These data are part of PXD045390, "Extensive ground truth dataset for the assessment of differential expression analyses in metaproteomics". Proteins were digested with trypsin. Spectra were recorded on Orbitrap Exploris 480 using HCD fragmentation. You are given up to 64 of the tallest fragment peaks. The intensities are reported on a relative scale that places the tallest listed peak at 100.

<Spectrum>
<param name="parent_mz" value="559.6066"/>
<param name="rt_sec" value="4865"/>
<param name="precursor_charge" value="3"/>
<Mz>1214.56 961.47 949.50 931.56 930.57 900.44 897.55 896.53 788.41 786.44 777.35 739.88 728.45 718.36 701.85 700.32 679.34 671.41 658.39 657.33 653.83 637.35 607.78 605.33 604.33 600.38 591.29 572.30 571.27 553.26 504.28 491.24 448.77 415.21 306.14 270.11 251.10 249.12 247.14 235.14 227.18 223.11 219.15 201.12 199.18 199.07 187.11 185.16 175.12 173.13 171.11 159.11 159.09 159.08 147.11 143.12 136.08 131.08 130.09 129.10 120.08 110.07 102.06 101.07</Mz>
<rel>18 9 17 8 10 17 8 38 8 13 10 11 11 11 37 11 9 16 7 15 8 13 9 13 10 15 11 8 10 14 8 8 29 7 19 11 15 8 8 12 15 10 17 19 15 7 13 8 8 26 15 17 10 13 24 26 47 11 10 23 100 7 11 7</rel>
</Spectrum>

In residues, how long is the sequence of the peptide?
The peptide is 14 residues long.

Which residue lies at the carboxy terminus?
Lysine, written K.

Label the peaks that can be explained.
147.11 = y1 +K | 415.21 = y3 +HM | 657.33 = y5 +EL | 900.44 = y7 +GW | 1214.56 = y10 +GEQ | 607.78 = y10(2+) | 201.12 = b2 +IS | 129.10 = y1-18 | 130.09 = y1-17 | 173.13 = a2 | 101.07 = imm. Q | 102.06 = imm. E | 110.07 = imm. H | 136.08 = imm. Y | 159.09 = imm. W

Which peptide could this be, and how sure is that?
ISYVGEQGWELHMK
Reliability: very high

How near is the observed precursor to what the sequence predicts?
Calc. m/z 559.6082, error -2.9 ppm.

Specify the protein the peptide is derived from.
Dehydrogenase (pRL110236, Q1M6F0, Rhizobium johnstonii), residues 656 to 669; number of other genes with the same peptide: 17.

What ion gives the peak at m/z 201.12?
mz=201.12; ion=b2; description=the first 2 residues (IS), charge 1+

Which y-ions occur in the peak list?
y1, y3, y5, y7 and y10.